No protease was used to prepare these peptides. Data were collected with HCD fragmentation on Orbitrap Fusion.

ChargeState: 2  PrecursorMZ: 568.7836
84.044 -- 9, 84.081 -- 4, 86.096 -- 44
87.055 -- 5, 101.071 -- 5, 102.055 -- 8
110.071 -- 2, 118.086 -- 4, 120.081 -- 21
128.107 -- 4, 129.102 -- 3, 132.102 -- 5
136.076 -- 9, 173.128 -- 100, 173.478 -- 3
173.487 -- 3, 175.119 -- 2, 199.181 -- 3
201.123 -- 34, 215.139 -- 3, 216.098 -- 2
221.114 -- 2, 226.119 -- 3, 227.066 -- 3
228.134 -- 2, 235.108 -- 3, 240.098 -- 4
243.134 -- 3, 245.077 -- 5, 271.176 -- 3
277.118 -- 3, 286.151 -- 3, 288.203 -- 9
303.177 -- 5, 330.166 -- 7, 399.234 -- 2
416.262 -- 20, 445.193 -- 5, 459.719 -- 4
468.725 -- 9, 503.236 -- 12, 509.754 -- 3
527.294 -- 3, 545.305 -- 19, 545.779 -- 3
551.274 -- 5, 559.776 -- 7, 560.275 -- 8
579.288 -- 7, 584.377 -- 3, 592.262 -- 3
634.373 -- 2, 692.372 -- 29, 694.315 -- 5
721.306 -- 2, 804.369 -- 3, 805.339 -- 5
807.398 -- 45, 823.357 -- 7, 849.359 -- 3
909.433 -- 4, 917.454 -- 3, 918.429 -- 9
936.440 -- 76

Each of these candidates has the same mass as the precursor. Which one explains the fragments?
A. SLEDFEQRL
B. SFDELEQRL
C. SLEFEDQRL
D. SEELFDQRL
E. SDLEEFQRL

Answer: A (SLEDFEQRL).

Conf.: confident, 99%
Assignments: immonium E-H2O 84.044, immonium L/I 86.096, immonium Q 101.071, immonium E 102.055, immonium F 120.081, y1 132.102, a2 173.128, b2 201.123, int(LE-CO) 215.139, int(ED-H2O) 227.066, int(LE) 243.134, int(ED) 245.077, y2-NH3 271.176, int(FE) 277.118, y2 288.203, b3 330.166, y3-NH3 399.234, y3 416.262, b4 445.193, y7-H2O²⁺ 459.719, y7²⁺ 468.725, b8²⁺ 503.236, y4-H2O 527.294, y4 545.305, precursor-H2O²⁺ 559.776, precursor-NH3²⁺ 560.275, b5 592.262, y5 692.372, b6 721.306, y6 807.398, b7 849.359, y7-H2O 918.429, y7 936.440